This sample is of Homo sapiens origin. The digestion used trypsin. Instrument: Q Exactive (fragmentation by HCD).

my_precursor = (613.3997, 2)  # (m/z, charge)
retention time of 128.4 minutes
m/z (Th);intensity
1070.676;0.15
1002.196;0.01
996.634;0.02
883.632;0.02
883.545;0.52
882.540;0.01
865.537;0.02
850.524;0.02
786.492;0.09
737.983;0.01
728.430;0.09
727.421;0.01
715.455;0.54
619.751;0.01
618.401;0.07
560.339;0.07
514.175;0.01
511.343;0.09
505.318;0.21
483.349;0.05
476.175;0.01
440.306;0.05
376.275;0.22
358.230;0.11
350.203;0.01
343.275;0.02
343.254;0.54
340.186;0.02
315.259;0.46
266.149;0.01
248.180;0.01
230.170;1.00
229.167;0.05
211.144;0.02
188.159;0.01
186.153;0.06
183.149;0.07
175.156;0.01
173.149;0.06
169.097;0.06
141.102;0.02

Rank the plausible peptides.
(+229.16)-LPAPELK(+229.16) [0.90]; or (+229.16)-LPAPLEK(+229.16) [0.05]
The order of two neighbouring residues is in doubt.

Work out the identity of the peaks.
230.170 -> tag ion; 715.455 -> y4; 343.254 -> b1; 883.545 -> y6; 315.259 -> a1; 376.275 -> y1; 358.230 -> y4^2+; 511.343 -> b3; 786.492 -> y5; 618.401 -> y3; 169.097 -> internal PA; 440.306 -> b2; 483.349 -> a3; 340.186 -> internal PEL; 865.537 -> y6-H2O; 141.102 -> internal PA-CO; 850.524 -> b6; 266.149 -> internal PAP

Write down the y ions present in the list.
y1, y3, y4, y5 and y6.

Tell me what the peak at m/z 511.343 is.
The annotation at m/z 511.343 is b3, which stands for the first 3 residues (LPA), charge 1+.

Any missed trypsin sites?
Missed cleavages: none.

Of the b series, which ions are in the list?
b1, b2, b3 and b6.